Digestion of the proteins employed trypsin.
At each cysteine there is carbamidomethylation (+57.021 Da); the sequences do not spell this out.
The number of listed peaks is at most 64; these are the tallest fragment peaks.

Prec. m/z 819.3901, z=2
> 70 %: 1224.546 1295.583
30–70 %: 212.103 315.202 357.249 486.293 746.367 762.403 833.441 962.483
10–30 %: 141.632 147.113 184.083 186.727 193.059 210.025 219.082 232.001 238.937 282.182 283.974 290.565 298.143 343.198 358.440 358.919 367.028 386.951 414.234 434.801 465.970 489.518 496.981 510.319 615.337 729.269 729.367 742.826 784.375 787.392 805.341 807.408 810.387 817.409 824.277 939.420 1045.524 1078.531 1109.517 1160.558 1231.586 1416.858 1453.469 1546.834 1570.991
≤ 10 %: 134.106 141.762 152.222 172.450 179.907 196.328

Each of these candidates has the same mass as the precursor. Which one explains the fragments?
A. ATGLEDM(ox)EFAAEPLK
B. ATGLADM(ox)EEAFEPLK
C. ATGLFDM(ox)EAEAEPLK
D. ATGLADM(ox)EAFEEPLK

D.

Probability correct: 0.99
Explained peaks:
- y_10, 1224.546
- y_11, 1295.583
- y_3, 357.249
- a_4, 315.202
- y_7, 833.441
- b_3-H2O, 212.103
- y_6, 762.403
- y_4, 486.293
- y_8, 962.483
- y_9, 1109.517
- y_11-CH4SO, 1231.586
- b_4, 343.198
- prec-CH4SO²⁺, 787.392
- y_5, 615.337
- prec-H2O²⁺, 810.387
- y_1, 147.113
- y_9-CH4SO, 1045.524
- b_8, 805.341
- b_5, 414.234